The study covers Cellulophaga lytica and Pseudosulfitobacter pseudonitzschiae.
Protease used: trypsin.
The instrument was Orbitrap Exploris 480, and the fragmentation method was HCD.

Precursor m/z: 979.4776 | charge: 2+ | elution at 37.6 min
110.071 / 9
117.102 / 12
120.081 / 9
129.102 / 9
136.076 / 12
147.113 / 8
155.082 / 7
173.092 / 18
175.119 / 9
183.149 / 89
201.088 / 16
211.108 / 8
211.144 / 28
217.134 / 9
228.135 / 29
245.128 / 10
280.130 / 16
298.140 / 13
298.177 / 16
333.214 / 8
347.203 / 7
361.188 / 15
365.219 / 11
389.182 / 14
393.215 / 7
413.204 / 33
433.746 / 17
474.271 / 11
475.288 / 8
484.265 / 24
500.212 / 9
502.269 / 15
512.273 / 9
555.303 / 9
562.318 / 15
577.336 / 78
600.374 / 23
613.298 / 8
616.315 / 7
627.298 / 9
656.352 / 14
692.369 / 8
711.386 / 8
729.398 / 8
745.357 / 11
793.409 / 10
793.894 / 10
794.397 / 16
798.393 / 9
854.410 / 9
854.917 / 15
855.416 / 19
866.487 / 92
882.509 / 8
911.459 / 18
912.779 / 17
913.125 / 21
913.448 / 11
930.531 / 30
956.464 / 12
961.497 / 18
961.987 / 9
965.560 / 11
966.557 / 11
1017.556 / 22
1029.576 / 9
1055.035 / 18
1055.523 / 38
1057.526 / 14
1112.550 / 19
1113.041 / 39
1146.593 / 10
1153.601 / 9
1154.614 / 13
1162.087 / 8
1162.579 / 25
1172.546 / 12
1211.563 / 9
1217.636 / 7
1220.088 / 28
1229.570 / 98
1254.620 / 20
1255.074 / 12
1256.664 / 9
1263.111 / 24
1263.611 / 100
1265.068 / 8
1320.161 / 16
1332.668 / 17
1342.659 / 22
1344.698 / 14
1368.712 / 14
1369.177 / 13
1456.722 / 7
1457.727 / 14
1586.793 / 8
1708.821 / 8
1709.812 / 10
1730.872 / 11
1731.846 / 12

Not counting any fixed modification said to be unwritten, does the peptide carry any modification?
No modifications to list.

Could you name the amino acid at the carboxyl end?
Lysine, symbol K.

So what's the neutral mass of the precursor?
With 1.00728 as the proton mass, (m/z − 1.00728) × 2 = 1956.941 Da.

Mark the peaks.
1229.570 = y11+, 577.336 = y5+, 228.135 = b2+, 1342.659 = y12+, 794.397 = y14++ isotope, 1057.526 = y9+, 389.182 = SGPF internal, 298.140 = b3-NH3+, 956.464 = y8+, 1172.546 = y10+, 136.076 = immonium Y, 745.357 = y13++, 793.409 = y7+, 793.894 = y14++, 1211.563 = y11-H2O+, 129.102 = y1-H2O+, 120.081 = immonium F, 211.108 = b2-NH3+, 729.398 = b7+, 147.113 = y1+, 711.386 = b7-H2O+, 692.369 = y6+, 1586.793 = y14+, 333.214 = y3+, 616.315 = b6+

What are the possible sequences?
VQSGPFIGDTYTDPFSVK (probable, 90%)

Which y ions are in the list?
y1, y3, y5, y6, y7, y8, y9, y10, y11, y12, y13 and y14.